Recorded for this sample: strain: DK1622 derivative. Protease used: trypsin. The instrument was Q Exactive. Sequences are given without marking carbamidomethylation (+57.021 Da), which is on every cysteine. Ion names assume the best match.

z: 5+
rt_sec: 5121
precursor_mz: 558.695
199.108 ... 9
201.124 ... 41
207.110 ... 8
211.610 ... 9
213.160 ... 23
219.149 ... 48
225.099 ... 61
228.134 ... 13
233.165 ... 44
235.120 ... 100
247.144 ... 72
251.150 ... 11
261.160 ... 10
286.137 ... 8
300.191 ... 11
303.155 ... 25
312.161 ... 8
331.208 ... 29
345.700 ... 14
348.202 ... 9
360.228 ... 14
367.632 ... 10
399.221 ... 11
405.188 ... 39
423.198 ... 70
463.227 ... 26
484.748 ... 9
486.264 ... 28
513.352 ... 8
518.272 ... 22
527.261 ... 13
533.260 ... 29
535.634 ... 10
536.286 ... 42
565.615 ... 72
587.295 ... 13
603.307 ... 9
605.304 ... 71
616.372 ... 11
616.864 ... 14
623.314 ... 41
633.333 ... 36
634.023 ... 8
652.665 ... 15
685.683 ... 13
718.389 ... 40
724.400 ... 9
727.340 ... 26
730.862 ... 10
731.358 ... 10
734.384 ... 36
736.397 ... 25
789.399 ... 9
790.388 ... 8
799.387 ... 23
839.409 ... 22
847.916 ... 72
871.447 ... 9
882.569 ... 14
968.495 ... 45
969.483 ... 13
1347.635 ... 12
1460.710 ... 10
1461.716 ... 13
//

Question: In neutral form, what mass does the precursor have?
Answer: 2788.439 Da, i.e. (m/z − 1.00728) × 5.

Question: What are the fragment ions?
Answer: y_5+ = 486.26; y_6+ +F = 633.33; y_7+ +T = 734.38; y_8+ +H = 871.45; y_9+ +P = 968.50; y_9++ = 484.75; y_12+ +DYT = 1347.64; y_13+ +L = 1460.71; y_13++ = 730.86; y_14++ +H = 799.39; y_14+++ = 533.26; y_15++ +P = 847.92; y_15+++ = 565.62; y_16+++ +L = 603.31; b_2+ +HS = 225.10; b_4+ +PT = 423.20; b_5+ +L = 536.29; b_6+ +S = 623.31; b_6++ = 312.16; b_7+ +L = 736.40; y_2-NH3+ = 201.12; y_5-NH3++ = 235.12; y_14-H2O++ = 790.39; y_15-NH3++ = 839.41; y_17-NH3++ = 969.48; b_4-H2O+ = 405.19; b_5-H2O+ = 518.27; b_6-H2O+ = 605.30; b_6-H2O++ = 303.16; b_7-H2O+ = 718.39; PT internal = 199.11; LV internal = 213.16; VF-CO internal = 219.15; FL-CO internal = 233.17; VF internal = 247.14; HL internal = 251.15; FL internal = 261.16; SPT internal = 286.14; SLV internal = 300.19; LPH internal = 348.20; LVF internal = 360.23; SPTL internal = 399.22; PHLD internal = 463.23; PHLDYT internal = 727.34; y_13++ isotope = 731.36; y_13+ isotope = 1461.72

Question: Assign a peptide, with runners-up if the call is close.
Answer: HSPTLSLVFLPHLDYTPHTFGPNAK
Chance of being right: 99%

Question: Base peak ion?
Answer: For m/z 235.120, the assignment is y_5-NH3++: the last 5 residues (GPNAK), charge 2+ after loss of ammonia.

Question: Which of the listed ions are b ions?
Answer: b2, b4, b5, b6 and b7.

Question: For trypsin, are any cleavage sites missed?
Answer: Missed cleavages: none.